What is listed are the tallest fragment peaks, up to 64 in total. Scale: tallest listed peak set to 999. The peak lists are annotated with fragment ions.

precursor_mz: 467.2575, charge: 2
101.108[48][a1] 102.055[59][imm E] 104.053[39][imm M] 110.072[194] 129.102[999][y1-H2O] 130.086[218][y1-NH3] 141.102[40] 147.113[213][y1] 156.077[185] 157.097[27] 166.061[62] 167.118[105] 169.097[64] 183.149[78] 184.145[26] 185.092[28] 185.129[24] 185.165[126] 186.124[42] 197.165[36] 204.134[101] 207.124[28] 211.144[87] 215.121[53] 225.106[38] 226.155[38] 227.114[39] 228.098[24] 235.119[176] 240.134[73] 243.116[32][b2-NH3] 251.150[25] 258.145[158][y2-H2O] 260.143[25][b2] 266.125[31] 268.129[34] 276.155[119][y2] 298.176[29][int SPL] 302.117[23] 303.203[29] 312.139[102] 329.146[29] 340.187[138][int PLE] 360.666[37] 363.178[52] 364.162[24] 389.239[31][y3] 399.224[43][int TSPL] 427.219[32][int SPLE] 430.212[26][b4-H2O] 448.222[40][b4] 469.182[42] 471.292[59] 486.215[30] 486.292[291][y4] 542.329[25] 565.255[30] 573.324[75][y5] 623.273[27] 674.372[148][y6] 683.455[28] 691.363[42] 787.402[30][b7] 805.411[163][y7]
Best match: KMTSPLEK
Confidence: 99%
Calculated mass: 932.5001 Da
Explained intensity: 56%
Cleavages seen: 7 of 7
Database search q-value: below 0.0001
From protein: NAD-dependent malic enzyme, mitochondrial (Me2, Q99KE1)

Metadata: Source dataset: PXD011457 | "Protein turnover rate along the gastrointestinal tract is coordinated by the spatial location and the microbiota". The biological material was derived from Mus musculus. The study measures protein turnover and expression of intestinal epithelial cell proteins in mice by in vivo stable isotope labelling over time. Five intestinal segments are compared, and germ-free mice are compared with conventionally raised mice. Sample details: fraction: SAX fraction pH 11. Protease used: trypsin. Frag. method: HCD.